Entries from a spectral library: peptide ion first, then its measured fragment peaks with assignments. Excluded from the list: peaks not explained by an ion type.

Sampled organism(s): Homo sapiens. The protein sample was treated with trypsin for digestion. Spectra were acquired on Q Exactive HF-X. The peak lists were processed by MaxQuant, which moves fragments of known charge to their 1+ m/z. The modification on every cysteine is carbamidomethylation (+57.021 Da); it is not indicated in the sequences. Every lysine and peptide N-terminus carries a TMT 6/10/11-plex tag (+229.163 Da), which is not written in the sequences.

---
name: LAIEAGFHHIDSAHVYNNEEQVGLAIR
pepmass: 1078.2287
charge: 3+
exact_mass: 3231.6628
Mz: [110.072,120.081,136.076,175.119,209.140,223.156,230.171,237.135,251.151,275.126,296.136,315.260,343.255,359.241,366.178,411.163,414.293,527.377,529.347,628.419,656.420,727.458,756.475,784.479,885.517,903.553,931.548,1014.560,1040.613,1068.607,1128.603,1177.671,1205.666,1225.619,1242.646,1318.752,1388.687,1405.710,1433.779,1502.799,1504.781,1520.813,1641.837,1799.910,1827.975]
i: [100,8,6,25,6,6,45,6,5,4,5,12,27,4,6,4,29,21,12,9,22,12,11,31,11,17,55,4,22,74,10,18,42,5,16,18,6,59,41,23,33,16,20,6,11]
assignment: ["immonium H","immonium F","immonium Y","y1","HV-CO internal","HI-CO internal","whole tag","HV internal","HI internal","HH internal","SAH internal","a1","b1","y3","HID internal","DSAH internal","b2","b3","y5","y6","b4","b5","y7","b6","y8","a7","b7","y9","a8","b8","y10","a9","b9","y11-NH3","y11","b10","y12-NH3","y12","b11","b12-H2O","y13","b12","y14","y16","b15"]
Estimated probability: 0.99

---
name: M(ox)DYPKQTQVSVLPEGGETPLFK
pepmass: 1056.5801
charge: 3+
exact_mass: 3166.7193
Mz: [183.150,199.108,211.145,227.103,230.171,284.125,341.146,376.277,428.235,470.189,492.233,523.345,571.237,591.299,636.429,655.296,733.483,834.531,1020.597,1045.613,1077.618,1173.672,1206.661,1237.668,1274.718,1285.702,1303.712,1338.715,1402.776,1416.797,1466.775,1501.845,1537.849,1565.845,1588.877,1602.897,1634.864,1652.876,1687.947,1723.948,1733.931,1751.946,1865.029,2513.434]
i: [4,7,5,9,53,6,5,40,35,9,14,37,8,9,6,5,99,20,7,7,22,12,7,4,9,9,79,5,52,13,25,45,5,21,100,6,18,47,48,11,18,20,13,5]
assignment: ["LP-CO internal","TP internal","LP internal","PE internal","whole tag","PEG internal","PEGG internal","y1","b2-CH4SO","PEGGE internal","b2","y2","PEGGET internal","b3-CH4SO","y3","b3","y4","y5","y7","b5-CH4SO","y8","b6-CH4SO","y9","b6","b7-CH4SO","y10-H2O","y10","b7","b8-CH4SO","y11","b8","b9-CH4SO","a9","b9","b10-CH4SO","y13","b10-H2O","b10","b11-CH4SO","a11","b11-H2O","b11","b12","y19"]
Estimated probability: 0.99

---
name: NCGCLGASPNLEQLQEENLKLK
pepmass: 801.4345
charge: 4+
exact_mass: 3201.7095
Mz: [101.071,133.043,167.082,184.109,185.093,200.140,212.103,228.135,230.171,242.150,258.109,299.136,325.188,344.214,371.193,376.277,454.231,489.361,504.245,561.267,582.289,693.302,721.297,806.387,834.382,846.620,891.403,934.445,959.704,962.441,1021.478,1031.461,1049.474,1073.748,1202.791,1313.822,1331.833,1442.868,1459.893,1572.977,1684.012,1701.036,1812.063,1830.080,1943.166,2057.207,2137.238,2154.262]
i: [13,11,13,14,8,8,80,9,97,9,13,9,29,13,10,46,16,28,13,31,8,29,100,13,43,28,88,17,14,54,17,15,61,31,36,9,56,27,67,67,25,38,15,39,17,8,10,21]
assignment: ["immonium Q","immonium C(cam)","SP-H2O internal","PN-CO internal","SP internal","NL-CO internal","PN internal","NL internal","whole tag","QL internal","EQ internal","SPN internal","PNL internal","b1","LEQ internal","y1","PNLE internal","y2","b2","b3","PNLEQ internal","a4","b4","a5","b5","y3","b6","a7","y4","b7","a8","b8-H2O","b8","y5","y6","y7-H2O","y7","y8-NH3","y8","y9","y10-NH3","y10","y11-H2O","y11","y12","y13","y14-NH3","y14"]
Estimated probability: 0.99